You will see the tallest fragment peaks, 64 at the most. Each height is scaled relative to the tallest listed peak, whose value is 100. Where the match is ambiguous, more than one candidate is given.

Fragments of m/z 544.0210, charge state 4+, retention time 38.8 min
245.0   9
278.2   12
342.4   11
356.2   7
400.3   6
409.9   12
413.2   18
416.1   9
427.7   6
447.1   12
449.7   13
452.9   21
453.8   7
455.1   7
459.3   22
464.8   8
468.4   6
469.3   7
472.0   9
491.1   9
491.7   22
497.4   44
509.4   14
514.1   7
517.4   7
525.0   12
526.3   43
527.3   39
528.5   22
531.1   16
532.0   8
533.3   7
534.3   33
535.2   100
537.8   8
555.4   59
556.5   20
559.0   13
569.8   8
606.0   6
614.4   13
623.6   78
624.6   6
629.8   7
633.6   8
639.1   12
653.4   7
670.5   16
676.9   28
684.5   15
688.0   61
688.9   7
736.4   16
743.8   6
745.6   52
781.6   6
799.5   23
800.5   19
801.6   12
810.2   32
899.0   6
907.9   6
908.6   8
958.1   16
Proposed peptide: IRM(ox)PTKEDEEEDEPVVIK
ID confidence: very strong, 99%
Mods: oxidation on M3
Molecular formula: C92H153N23O35S
Calculated mass: 2172.0620 Da
Precursor error: -3.3 ppm
Explained intensity: 42%
Cleavages seen: 7 of 17
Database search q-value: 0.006
Precursor neutral mass: 2172.055 Da
Assignments: 278.2 y(5)^2+, 342.4 y(3)-NH3, 416.1 b(10)^3+, 464.8 y(8)^2+, 497.4 b(12)^3+, 514.1 b(4), 555.4 y(5), 556.5 y(5) isotope, 559.0 b(9)^2+, 614.4 b(10)-H2O^2+, 623.6 b(10)^2+, 684.5 y(6), 688.0 b(11)^2+, 736.4 b(12)-H2O^2+, 745.6 b(12)^2+, 799.5 y(7), 810.2 b(13)^2+, 899.0 b(15)-H2O^2+, 907.9 b(15)^2+

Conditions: The sample originates from Homo sapiens. Protease for the digest: trypsin. The fragmentation method was CID, and the measurements were made on LTQ Orbitrap Velos. Fragment tolerance: 0.5 m/z.